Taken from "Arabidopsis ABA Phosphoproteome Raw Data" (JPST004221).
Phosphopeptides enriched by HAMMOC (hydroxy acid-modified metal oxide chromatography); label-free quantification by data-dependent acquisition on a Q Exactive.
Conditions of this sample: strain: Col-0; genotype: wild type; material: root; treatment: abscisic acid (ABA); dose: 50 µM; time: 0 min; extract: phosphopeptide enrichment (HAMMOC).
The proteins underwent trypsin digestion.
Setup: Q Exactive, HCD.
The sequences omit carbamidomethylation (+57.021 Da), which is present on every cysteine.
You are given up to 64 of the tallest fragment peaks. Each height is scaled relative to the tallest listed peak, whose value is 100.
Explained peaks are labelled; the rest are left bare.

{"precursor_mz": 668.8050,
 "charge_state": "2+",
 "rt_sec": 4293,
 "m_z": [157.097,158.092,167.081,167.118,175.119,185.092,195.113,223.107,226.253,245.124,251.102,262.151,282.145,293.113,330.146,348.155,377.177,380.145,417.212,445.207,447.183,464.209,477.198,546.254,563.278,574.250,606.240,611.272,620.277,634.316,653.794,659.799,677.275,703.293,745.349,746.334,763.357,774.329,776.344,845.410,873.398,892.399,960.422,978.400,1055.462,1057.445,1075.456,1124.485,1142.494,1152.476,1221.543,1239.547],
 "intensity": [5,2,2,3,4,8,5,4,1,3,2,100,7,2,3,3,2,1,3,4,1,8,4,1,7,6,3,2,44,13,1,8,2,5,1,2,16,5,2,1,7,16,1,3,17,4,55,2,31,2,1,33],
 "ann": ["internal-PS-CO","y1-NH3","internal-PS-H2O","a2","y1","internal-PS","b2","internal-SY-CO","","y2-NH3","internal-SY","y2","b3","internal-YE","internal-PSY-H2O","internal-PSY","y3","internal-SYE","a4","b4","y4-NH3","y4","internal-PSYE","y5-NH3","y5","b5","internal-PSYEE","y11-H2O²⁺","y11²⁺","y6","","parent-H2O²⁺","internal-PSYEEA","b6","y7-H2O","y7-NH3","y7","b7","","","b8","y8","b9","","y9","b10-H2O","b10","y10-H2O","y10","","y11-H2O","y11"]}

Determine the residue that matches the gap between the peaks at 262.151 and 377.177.
The observed gap, 115.026, agrees with the residue mass of aspartate (D), 115.027.

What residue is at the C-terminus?
Arginine, written R.

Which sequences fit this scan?
PPSYEEAVSDSR
Match confidence: 0.99

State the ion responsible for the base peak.
The ion observed at m/z 262.151 is y2. It represents the last 2 residues (SR), charge 1+.

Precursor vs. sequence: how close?
m/z (calc) = 668.8044; error = +0.9 ppm.